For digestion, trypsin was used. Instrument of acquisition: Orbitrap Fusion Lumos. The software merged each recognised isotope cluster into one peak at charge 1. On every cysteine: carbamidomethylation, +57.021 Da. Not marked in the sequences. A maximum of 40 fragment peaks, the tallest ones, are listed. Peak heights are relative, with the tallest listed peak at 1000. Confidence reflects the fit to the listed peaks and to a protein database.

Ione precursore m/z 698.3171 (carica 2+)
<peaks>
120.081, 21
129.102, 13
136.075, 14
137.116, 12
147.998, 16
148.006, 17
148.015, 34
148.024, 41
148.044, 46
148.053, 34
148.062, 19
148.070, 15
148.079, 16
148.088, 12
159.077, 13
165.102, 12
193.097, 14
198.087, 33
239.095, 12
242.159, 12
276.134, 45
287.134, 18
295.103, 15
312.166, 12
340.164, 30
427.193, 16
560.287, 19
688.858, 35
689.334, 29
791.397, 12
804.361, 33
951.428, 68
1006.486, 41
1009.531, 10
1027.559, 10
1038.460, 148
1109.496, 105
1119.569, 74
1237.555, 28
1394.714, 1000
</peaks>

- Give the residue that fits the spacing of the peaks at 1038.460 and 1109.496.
  The step is 71.036; alanine (A) has residue mass 71.037 and matches it.

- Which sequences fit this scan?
  GTGAASFDEFGNSK[Label:13C(6)15N(2)] (0.99)

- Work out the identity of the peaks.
  120.081 [immonium F], 137.116 [y1-18], 159.077 [b2], 198.087 [b3-18], 242.159 [y2], 287.134 [b4], 340.164 [b5-18], 427.193 [b6-18], 560.287 [y5], 689.334 [y6], 804.361 [y7], 951.428 [y8], 1038.460 [y9], 1109.496 [y10], 1237.555 [y12]

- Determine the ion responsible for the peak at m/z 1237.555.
  You are looking at y12 at m/z 1237.555, which corresponds to the last 12 residues (GAASFDEFGNSK), charge 1+.